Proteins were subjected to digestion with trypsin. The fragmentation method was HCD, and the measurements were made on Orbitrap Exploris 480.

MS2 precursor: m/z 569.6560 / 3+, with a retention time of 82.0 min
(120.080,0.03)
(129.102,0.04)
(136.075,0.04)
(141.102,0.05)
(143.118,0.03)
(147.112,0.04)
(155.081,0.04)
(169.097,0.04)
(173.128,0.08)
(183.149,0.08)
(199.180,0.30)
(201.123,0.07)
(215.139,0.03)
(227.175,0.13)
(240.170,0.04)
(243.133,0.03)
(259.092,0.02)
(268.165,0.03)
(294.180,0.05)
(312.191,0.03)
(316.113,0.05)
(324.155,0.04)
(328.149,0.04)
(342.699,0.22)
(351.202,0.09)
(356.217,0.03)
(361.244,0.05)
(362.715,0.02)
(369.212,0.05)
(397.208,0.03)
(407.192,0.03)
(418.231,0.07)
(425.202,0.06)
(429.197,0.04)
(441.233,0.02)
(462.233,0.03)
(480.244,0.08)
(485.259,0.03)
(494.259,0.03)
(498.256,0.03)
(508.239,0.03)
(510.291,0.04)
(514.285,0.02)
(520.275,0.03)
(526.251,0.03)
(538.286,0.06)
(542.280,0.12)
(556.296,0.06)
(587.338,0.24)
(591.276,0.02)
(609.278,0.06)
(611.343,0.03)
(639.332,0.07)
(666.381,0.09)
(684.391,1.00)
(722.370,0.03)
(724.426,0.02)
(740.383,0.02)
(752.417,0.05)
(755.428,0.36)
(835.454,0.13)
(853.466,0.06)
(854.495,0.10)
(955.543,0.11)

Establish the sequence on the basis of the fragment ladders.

The precursor ion (m/z 569.6560, charge 3+) has a neutral mass of 1705.946 Da.

y-ion ladder, read starting at the C-terminus, from H2O plus a proton (19.018):
y1 147.112: +128.094 = K
y3 361.244: +214.132 = a gap (could be L/I + T, in either order)
y5 587.338: +226.094 = a gap (could be E + P, in either order)
y6 684.391: +97.053 = P
y7 755.428: +71.037 = A
y8 854.495: +99.067 = V
y9 955.543: +101.048 = T
End of the y ladder to MH+: 751.41 = an unassigned stretch

We read the b series from the N-terminus, starting from a proton (1.007):
b2 227.175: +226.168 = possibly L/I + L/I
b3 356.217: +129.042 = E
b4 485.259: +129.042 = E
b5 542.280: +57.021 = G
b6 639.332: +97.052 = P
b7 752.417: +113.085 = L/I
b8 853.466: +101.049 = T

What the steps support is <226.168>EEGPLTVAP<226.094><214.132>K; they leave the rest open. L stands for leucine or isoleucine, which have the same mass.

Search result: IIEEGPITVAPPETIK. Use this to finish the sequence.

226.168: II, 226.168 by calculation
226.094: PE, 226.095 by calculation
214.132: TI, 214.132 by calculation
The peptide's calculated mass is 1705.950 Da.

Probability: 99%
Matched peaks: 129.102: y(1)-H2O, 141.102: internal-AP-CO, 147.112: y(1), 155.081: internal-GP, 169.097: internal-AP, 173.128: internal-TV-CO, 199.180: a(2), 201.123: internal-TV, 215.139: internal-IT, 227.175: b(2), 243.133: internal-IE, 259.092: internal-EE, 268.165: internal-GPI, 294.180: internal-PIT-H2O, 312.191: internal-PIT, 316.113: internal-EEG, 324.155: internal-PPE, 328.149: internal-PET, 342.699: y(6)(2+), 356.217: b(3), 361.244: y(3), 369.212: y(7)-H2O(2+), 397.208: internal-EGPI, 425.202: internal-PPET, 429.197: internal-IEEG, 441.233: internal-PETI, 485.259: b(4), 514.285: a(5), 538.286: internal-PPETI, 542.280: b(5), 587.338: y(5), 611.343: a(6), 639.332: b(6), 666.381: y(6)-H2O, 684.391: y(6), 724.426: a(7), 752.417: b(7), 755.428: y(7), 835.454: b(8)-H2O, 853.466: b(8), 854.495: y(8), 955.543: y(9)